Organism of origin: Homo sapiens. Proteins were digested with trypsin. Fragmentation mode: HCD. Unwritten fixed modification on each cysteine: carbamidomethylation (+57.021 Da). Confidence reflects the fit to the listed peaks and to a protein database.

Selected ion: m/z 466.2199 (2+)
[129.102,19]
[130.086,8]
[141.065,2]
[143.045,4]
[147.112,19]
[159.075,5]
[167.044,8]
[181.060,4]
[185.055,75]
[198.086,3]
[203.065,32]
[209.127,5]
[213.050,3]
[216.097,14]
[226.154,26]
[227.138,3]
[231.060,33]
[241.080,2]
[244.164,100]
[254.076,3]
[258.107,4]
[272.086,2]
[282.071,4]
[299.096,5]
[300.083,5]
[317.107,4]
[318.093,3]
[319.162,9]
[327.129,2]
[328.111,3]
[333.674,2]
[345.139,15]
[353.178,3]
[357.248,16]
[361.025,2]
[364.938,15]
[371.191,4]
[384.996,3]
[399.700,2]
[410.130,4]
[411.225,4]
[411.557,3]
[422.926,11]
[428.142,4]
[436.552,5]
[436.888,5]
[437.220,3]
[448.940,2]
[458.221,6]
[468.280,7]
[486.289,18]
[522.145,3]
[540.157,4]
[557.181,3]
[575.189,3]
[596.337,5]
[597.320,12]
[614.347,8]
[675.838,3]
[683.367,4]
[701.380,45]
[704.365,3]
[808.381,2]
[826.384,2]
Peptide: DDSQELPK 99%
Molecular formula: C38H62N10O17 | Calculated monoisotopic mass: 930.4294 Da | Precursor mass error: -4.5 ppm | From protein: Ubiquitin-conjugating enzyme E2 U (UBE2U, Q5VVX9) | Species: Homo sapiens | Measured neutral mass: 930.425 Da
Ion assignments: 129.10: y1-H2O, 130.09: y1-NH3, 147.11: y1, 198.09: int(SQ-H2O), 203.07: a2, 213.05: b2-H2O, 216.10: int(SQ), 226.15: y2-H2O, 227.14: y2-NH3, 231.06: b2, 244.16: y2, 258.11: int(QE), 300.08: b3-H2O, 318.09: b3, 327.13: int(SQE-H2O), 345.14: int(SQE), 353.18: int(QEL-H2O), 357.25: y3, 371.19: int(QEL), 399.70: y7-H2O++, 428.14: b4-H2O, 458.22: int(SQEL), 468.28: y4-H2O, 486.29: y4, 557.18: b5-H2O, 575.19: b5, 596.34: y5-H2O, 597.32: y5-NH3, 614.35: y5, 683.37: y6-H2O, 701.38: y6